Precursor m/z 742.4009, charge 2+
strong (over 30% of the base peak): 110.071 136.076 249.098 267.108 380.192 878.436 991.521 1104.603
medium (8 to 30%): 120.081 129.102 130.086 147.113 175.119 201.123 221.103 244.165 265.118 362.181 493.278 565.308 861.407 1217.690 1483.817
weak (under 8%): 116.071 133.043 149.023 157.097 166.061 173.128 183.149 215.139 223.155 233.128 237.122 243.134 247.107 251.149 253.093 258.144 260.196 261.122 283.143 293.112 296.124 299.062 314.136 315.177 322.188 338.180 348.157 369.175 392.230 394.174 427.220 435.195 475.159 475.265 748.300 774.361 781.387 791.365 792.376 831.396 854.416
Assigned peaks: {"110.07": "immonium H", "136.08": "immonium Y", "175.12": "y1", "215.14": "internal EI-28", "223.16": "internal HL-28", "243.13": "internal EI", "249.10": "b2-18", "251.15": "internal HL", "267.11": "b2", "296.12": "internal PSE-18", "314.14": "internal PSE", "338.18": "y2", "362.18": "b3-18", "380.19": "b3", "427.22": "internal LPSE", "435.20": "y3-17", "475.27": "b4-18", "493.28": "b4", "565.31": "y4", "781.39": "y6", "861.41": "y7-17", "878.44": "y7", "991.52": "y8", "1104.60": "y9", "1217.69": "y10"}
Candidate peptides:
#1 EHLLLPSEINYR 99%
Mods: none
Theoretical neutral mass: 1482.7831 Da
Mass error: +2.8 ppm
Matched intensity: 65%
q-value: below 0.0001
Neutral mass: 1482.787 Da

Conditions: Sample from Schistosoma mansoni. The proteins had been digested by trypsin.